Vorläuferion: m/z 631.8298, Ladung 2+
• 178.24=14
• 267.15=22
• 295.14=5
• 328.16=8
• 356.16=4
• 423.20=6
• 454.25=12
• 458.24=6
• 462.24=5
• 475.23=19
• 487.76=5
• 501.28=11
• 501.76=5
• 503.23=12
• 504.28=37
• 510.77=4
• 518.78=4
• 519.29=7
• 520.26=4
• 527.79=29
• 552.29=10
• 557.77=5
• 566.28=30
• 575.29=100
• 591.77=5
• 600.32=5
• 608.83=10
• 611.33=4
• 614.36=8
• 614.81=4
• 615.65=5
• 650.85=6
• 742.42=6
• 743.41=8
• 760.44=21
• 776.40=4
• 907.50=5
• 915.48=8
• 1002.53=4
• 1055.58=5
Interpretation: [Gln->pyro-Glu]-QPFFQKRSEL
Reliability: 99%
Intensity explained: 58%
Bond coverage: 7 of 9
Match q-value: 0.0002
Residues whose order the peaks leave open: Q1-P2, Q5-K6
Assignments: 267.15 internal FF-28, 295.14 internal FF, 328.16 a3, 356.16 b3, 423.20 internal FFQ, 454.25 y7(2+), 458.24 b7(2+), 475.23 a4, 501.28 internal KRSE, 501.76 b8(2+), 503.23 b4, 504.28 y4, 518.78 y8-18(2+), 520.26 internal PFFQ, 527.79 y8(2+), 557.77 b9-17(2+), 566.28 b9(2+), 614.36 y5-18, 742.42 y6-18, 743.41 y6-17, 760.44 y6, 907.50 y7, 915.48 b7

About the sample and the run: In terms of species, the sample is from Homo sapiens. Experimental condition: material: CD34-enriched hematopoietic progenitor cells from mobilized blood; clinical group: benign (no hematological malignancy); extract: HLA class I peptides (W6/32 immunoaffinity); method: nano-LC-MS/MS, Orbitrap Fusion Lumos, CID, positive. The workflow contained no protease digestion step. Ion dissociation was performed by CID.